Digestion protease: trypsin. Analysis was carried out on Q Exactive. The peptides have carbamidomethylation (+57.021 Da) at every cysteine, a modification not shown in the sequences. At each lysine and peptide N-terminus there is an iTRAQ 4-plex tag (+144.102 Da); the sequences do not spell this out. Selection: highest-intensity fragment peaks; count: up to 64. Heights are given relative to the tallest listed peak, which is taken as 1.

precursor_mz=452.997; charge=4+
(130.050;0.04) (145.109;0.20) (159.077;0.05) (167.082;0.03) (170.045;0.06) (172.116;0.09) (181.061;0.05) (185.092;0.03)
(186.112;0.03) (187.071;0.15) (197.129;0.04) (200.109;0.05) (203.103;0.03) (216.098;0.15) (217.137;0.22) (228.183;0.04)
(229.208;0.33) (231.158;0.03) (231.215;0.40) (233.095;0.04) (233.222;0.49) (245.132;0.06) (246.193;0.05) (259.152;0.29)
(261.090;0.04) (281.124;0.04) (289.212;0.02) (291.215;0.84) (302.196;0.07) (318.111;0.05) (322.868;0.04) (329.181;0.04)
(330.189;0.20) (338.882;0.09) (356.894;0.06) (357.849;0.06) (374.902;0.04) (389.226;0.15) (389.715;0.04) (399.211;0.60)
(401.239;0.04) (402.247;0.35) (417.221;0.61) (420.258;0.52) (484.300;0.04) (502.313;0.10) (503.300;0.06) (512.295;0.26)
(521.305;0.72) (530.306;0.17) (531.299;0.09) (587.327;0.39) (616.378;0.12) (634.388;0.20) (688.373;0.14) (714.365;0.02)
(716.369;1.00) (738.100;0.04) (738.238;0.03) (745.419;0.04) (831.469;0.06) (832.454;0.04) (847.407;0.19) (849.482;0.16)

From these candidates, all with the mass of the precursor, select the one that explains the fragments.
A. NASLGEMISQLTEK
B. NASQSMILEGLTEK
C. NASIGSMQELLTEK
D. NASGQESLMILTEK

Answer: A
The counts of b and y ions that match are 12 for A, 7 for B, 9 for C and 7 for D.

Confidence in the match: 99%
Explained peaks:
* 291.215 = y1+
* 420.258 = y2+
* 521.305 = y3+
* 634.388 = y4+
* 849.482 = y6+
* 259.152 = b1+
* 330.189 = b2+
* 417.221 = b3+
* 530.306 = b4+
* 587.327 = b5+
* 716.369 = b6+
* 847.407 = b7+
* 402.247 = y2-H2O+
* 616.378 = y4-H2O+
* 745.419 = y5-NH3+
* 831.469 = y6-H2O+
* 832.454 = y6-NH3+
* 688.373 = y11-NH3++
* 399.211 = b3-H2O+
* 512.295 = b4-H2O+
* 231.158 = a1+
* 302.196 = a2+
* 389.226 = a3+
* 502.313 = a4+
* 159.077 = AS internal
* 187.071 = GE internal
* 216.098 = SQ internal
* 217.137 = MI-CO internal
* 233.095 = EM-CO internal
* 245.132 = MI internal
* 261.090 = EM internal
* 318.111 = GEM internal
* 329.181 = ISQ internal
* 145.109 = tag ion